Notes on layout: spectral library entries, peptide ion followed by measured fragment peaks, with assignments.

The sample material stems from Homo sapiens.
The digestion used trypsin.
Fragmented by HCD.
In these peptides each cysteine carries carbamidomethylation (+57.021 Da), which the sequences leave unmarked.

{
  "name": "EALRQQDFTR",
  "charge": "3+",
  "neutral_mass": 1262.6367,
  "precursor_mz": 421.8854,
  "masses": [101.071, 102.055, 112.087, 115.087, 116.071, 120.081, 129.066, 129.102, 136.076, 143.118, 147.113, 155.081, 157.108, 157.133, 158.092, 171.112, 173.092, 175.119, 183.076, 185.103, 185.127, 197.481, 197.491, 201.086, 219.148, 221.128, 226.634, 235.107, 240.097, 244.092, 244.165, 252.179, 253.165, 259.139, 268.140, 268.164, 270.192, 271.151, 276.166, 285.166, 296.159, 309.199, 324.658, 338.098, 341.228, 355.124, 368.204, 388.687, 396.197, 398.249, 405.223, 406.208, 424.266, 439.239, 449.710, 452.261, 458.224, 458.717, 467.230, 469.287, 475.742, 494.199, 511.226, 515.258, 523.771, 528.251, 532.285, 538.261, 546.298, 547.300, 550.777, 552.324, 557.290, 567.803, 569.396, 570.401, 580.318, 597.345, 597.393, 598.391, 607.281, 624.309, 631.280, 641.336, 649.294, 666.318, 670.373, 671.379, 680.382, 708.376, 712.370, 742.315, 759.342, 760.325, 776.369, 777.351, 789.350, 794.377, 806.376, 823.401],
  "heights": [30, 21, 31, 22, 8, 74, 9, 4, 16, 19, 4, 61, 29, 5, 26, 10, 23, 100, 26, 20, 9, 31, 6, 4, 4, 8, 4, 11, 8, 7, 11, 14, 23, 24, 5, 9, 7, 10, 73, 27, 11, 4, 10, 5, 4, 4, 5, 8, 9, 4, 10, 8, 12, 4, 25, 89, 13, 61, 56, 29, 63, 20, 26, 34, 31, 24, 56, 94, 7, 10, 4, 28, 17, 25, 5, 7, 47, 50, 6, 6, 9, 4, 4, 19, 32, 19, 11, 28, 5, 4, 9, 4, 14, 29, 4, 24, 10, 20, 11, 13],
  "annotation": ["imm. Q", "a1", "imm. R-NH3", "", "", "imm. F", "", "", "", "", "", "", "y1-H2O", "internal AL-CO", "y1-NH3", "", "a2", "y1", "b2-H2O", "", "internal AL", "", "", "b2", "", "", "b4-H2O^2", "", "", "internal QD", "", "", "", "y2-NH3", "", "", "internal LR", "", "y2", "internal RQ", "b3-H2O", "", "y5-H2O^2", "", "internal ALR", "", "", "y6-H2O^2", "", "internal LRQ", "y3-H2O", "y3-NH3", "", "", "", "b4-H2O", "", "", "y7-NH3^2", "internal ALRQ", "y7^2", "", "", "", "y8-NH3^2", "internal RQQD", "y8^2", "y4", "", "", "", "", "", "y9^2", "", "", "b5-H2O", "", "", "", "", "", "", "", "y5-NH3", "y5", "", "", "", "b6-H2O", "", "", "", "", "y6-H2O", "y6-NH3", "", "y6", "", "b7-H2O"]
}
ID confidence: 0.99

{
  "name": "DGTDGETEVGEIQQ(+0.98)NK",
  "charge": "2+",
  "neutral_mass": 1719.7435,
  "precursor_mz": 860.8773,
  "masses": [112.264, 113.559, 129.103, 132.599, 142.823, 155.045, 172.372, 187.073, 224.072, 226.065, 242.151, 244.559, 254.038, 256.090, 261.155, 284.089, 302.100, 314.432, 372.187, 390.196, 500.243, 501.232, 518.259, 546.293, 557.184, 618.790, 631.340, 635.508, 765.447, 785.479, 817.404, 818.420, 850.800, 864.598, 882.750, 916.474, 1006.461, 1045.526, 1146.556],
  "heights": [6, 8, 10, 7, 7, 10, 7, 9, 8, 10, 10, 9, 8, 13, 22, 8, 8, 9, 22, 16, 18, 17, 20, 13, 18, 12, 19, 11, 12, 12, 100, 14, 12, 10, 13, 63, 14, 19, 39],
  "annotation": ["", "", "y1-H2O", "", "", "b2-H2O", "", "internal GE", "", "", "internal IQ", "", "", "b3-H2O", "y2", "internal DGE-H2O", "internal DGE", "", "y3-H2O", "y3", "y4-H2O", "y4-NH3", "y4", "", "b6-H2O", "", "y5", "", "", "", "y7", "", "", "", "", "y8", "", "y9", "y10"]
}
ID confidence: 0.85
Not ruled out: DGTDGETEVGEIQQN(+0.98)K (prob. 0.10)

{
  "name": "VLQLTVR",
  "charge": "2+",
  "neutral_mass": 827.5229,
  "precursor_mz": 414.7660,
  "masses": [131.117, 142.097, 158.091, 173.127, 175.118, 185.164, 196.143, 197.127, 201.122, 213.158, 214.156, 224.138, 225.122, 242.148, 257.159, 274.186, 290.679, 291.172, 296.196, 299.685, 325.185, 326.167, 331.208, 341.217, 343.195, 357.221, 358.205, 365.231, 375.233, 379.232, 407.226, 424.252, 444.290, 470.307, 471.293, 488.316, 538.331, 572.350, 581.336, 582.326, 598.363, 599.350, 616.374, 712.428, 729.457, 739.448],
  "heights": [3, 2, 3, 3, 24, 71, 5, 5, 3, 17, 3, 3, 5, 10, 5, 7, 2, 2, 1, 27, 2, 3, 2, 5, 1, 2, 4, 1, 27, 4, 2, 2, 1, 4, 4, 57, 2, 2, 3, 1, 18, 29, 100, 1, 18, 1],
  "annotation": ["", "", "y1-NH3", "internal TV-CO", "y1", "a2", "", "", "internal TV", "b2", "internal LQ-CO", "", "", "internal LQ", "y2-NH3", "y2", "", "", "", "y5-H2O^2", "internal QLT-H2O", "", "", "b3", "internal QLT", "y3-H2O", "y3-NH3", "y6^2", "y3", "", "", "", "", "y4-H2O", "y4-NH3", "y4", "", "", "", "", "y5-H2O", "y5-NH3", "y5", "y6-NH3", "y6", ""]
}
ID confidence: 0.99